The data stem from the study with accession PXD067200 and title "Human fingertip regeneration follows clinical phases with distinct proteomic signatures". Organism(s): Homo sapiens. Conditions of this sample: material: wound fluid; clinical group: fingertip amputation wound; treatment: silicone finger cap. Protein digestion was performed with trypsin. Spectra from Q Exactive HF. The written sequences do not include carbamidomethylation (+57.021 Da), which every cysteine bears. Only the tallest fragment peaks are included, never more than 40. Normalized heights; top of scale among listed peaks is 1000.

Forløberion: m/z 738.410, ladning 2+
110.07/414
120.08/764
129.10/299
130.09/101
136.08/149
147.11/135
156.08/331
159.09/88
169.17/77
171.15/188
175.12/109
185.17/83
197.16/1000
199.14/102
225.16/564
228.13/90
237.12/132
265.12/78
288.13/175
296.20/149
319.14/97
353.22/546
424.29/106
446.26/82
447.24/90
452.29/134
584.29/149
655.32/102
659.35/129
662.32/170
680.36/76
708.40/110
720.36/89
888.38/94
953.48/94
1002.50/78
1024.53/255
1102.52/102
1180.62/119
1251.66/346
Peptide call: [Delta:H(2)C(2)]-VVAGVANALAHKYH
Posterior probability: 0.90
Competing matches: n/a
Mods: an acetaldehyde adduct on the N-terminus
Theoretical neutral mass: 1474.8045 Da
Intensity explained: 61%
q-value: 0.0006
Neutral mass: 1474.805 Da
Order not shown by the fragments: V1-V2, N7-A8
Annotation:
110.07 imm. H
136.08 imm. Y
156.08 y1
197.16 a2
225.16 b2
228.13 int. VAG
296.20 b3
319.14 y2
353.22 b4
424.29 a5
447.24 y3
452.29 b5
584.29 y4
655.32 y5
708.40 b8
953.48 y8
1024.53 y9
1180.62 y11
1251.66 y12